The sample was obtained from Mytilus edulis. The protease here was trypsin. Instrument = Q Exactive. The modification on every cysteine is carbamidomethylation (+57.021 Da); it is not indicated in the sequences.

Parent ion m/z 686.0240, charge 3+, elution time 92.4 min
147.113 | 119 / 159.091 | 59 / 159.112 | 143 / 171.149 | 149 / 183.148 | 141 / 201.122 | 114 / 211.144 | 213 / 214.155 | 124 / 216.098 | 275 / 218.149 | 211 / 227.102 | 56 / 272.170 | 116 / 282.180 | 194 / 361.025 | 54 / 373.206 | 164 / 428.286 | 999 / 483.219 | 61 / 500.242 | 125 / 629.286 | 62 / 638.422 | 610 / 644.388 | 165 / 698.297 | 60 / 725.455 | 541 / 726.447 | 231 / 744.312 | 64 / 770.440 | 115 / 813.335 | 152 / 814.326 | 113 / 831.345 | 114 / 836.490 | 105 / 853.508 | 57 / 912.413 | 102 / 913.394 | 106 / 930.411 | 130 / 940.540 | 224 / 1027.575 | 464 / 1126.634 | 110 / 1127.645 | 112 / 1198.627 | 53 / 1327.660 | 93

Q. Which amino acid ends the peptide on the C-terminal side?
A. Lysine (K).

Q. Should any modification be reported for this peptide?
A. The answer is no.

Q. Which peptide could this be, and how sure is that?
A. SQGNLEDSVVSSQSPLPLAK [99%]

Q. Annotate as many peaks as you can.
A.
428.286  y4
638.422  y6
725.455  y7
1027.575  y10
216.098  b2
940.540  y9
211.144  int(PL)
218.149  y2
282.180  int(PLA)
373.206  int(SVVS)
813.335  b8-H2O
183.148  int(PL-CO)
930.411  b9
500.242  b5
147.113  y1
831.345  b8
201.122  y2-NH3
814.326  b8-NH3
1127.645  y11 isotope
1126.634  y11
913.394  b9-NH3
836.490  y8-NH3
912.413  b9-H2O
744.312  b7
629.286  b6
483.219  b5-NH3
853.508  y8